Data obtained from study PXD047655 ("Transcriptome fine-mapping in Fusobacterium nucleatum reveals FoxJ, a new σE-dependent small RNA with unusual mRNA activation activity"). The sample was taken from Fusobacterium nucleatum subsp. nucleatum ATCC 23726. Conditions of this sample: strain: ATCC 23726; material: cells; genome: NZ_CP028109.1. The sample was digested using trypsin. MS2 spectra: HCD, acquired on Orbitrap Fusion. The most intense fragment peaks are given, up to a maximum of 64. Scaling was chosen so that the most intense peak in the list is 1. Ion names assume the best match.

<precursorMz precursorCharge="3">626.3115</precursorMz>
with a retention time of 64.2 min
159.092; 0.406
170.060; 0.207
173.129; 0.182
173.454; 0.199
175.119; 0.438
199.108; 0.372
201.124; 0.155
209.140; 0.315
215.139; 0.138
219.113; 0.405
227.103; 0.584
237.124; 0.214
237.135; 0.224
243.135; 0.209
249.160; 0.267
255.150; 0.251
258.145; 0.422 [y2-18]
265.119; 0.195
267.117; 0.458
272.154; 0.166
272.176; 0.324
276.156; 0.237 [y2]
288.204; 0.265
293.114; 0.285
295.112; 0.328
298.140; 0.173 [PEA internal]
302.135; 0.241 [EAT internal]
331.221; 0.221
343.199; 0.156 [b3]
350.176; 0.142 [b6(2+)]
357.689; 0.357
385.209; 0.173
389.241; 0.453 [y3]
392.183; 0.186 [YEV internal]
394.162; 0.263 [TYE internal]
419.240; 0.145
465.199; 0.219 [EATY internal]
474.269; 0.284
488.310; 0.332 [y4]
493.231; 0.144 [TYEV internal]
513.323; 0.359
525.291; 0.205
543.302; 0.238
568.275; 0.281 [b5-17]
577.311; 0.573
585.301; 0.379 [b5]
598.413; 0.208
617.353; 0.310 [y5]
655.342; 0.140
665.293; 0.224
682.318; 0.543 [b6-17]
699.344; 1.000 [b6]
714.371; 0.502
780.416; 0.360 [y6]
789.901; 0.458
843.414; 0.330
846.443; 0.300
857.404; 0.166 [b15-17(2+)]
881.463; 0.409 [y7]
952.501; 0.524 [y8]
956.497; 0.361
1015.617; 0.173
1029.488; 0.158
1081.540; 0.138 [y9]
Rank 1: KVDNQNPEATYEVLEK - strong
Formula: C81H129N21O30
Monoisotopic mass: 1875.9214 Da
Intensity explained: 37%
Bond coverage: 11 of 15